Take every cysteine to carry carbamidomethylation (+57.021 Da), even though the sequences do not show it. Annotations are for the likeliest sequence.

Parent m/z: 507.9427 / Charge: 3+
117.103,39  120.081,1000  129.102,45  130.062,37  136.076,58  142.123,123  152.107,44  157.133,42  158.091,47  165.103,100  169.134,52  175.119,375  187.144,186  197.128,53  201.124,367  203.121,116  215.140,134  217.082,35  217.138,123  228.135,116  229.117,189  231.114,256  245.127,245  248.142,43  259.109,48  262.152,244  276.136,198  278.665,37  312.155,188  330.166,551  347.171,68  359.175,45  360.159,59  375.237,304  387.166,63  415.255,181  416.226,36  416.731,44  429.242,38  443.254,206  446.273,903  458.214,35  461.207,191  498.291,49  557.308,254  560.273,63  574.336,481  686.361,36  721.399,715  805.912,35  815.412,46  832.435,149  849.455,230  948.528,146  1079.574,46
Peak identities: {"175.119": "y1 +R", "262.152": "y2 +S", "375.237": "y3 +L", "446.273": "y4 +A", "574.336": "y5 +Q", "721.399": "y6 +F", "849.455": "y7 +Q", "948.528": "y8 +V", "1079.574": "y9 +M", "215.140": "b2 +LT", "330.166": "b3 +D", "443.254": "b4 +I", "158.091": "y1-NH3", "245.127": "y2-NH3", "429.242": "y4-NH3", "557.308": "y5-NH3", "278.665": "y5-H2O 2+", "832.435": "y7-NH3", "416.226": "y7-H2O 2+", "197.128": "b2-H2O", "312.155": "b3-H2O", "187.144": "a2", "415.255": "a4", "201.124": "int LS", "217.082": "int TD", "228.135": "int VQ", "229.117": "int DI", "248.142": "int QF-CO", "276.136": "int QF", "347.171": "int FQA", "359.175": "int MVQ", "360.159": "int DIM", "461.207": "int TDIM", "120.081": "imm(F)"}
Interpretation: LTDIMVQFQALSR
Chance of being right: 99%
Other contenders: none close
Modifications: none
Mass error: +2.7 ppm
Intensity explained: 85%
Measured neutral mass: 1520.806 Da

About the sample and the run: Taxonomy: Dreissena polymorpha. Proteolysis: trypsin. Instrument: Q Exactive HF.